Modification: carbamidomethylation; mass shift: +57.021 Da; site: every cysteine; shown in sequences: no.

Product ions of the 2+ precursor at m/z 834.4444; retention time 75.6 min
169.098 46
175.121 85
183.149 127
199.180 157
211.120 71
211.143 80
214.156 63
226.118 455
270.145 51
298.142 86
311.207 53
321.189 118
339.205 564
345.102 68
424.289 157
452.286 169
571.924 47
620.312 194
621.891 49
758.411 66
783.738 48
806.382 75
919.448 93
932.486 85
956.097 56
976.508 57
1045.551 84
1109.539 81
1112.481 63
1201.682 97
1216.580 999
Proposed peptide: LPQIPAELADAMATAR [90%]
Mods: none; Monoisotopic mass: 1666.8712 Da; Precursor error: +1.8 ppm; Intensity explained: 72%; Cleavages seen: 7 of 15; Neutral mass: 1666.874 Da; Order not fixed by the main ion series: L1-P2, P5-E7, A9-D10, A11-A15
What each peak is: 1216.580 y12, 339.205 b3, 226.118 int PQ, 620.312 y6, 452.286 b4, 424.289 a4, 183.149 a2, 321.189 b3-H2O, 919.448 y9, 175.121 y1, 211.143 b2, 806.382 y8, 311.207 a3, 169.098 int PA

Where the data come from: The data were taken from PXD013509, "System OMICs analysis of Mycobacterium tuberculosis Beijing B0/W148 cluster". The sample under study is from Mycobacterium tuberculosis. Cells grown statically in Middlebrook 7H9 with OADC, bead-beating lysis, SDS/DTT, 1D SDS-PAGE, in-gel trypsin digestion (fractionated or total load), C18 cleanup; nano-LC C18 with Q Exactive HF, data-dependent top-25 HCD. Experimental condition: material: cells; medium: Middlebrook 7H9 with OADC; extract: whole-cell lysate, in-gel trypsin digest. Enzymatic digestion was performed using trypsin.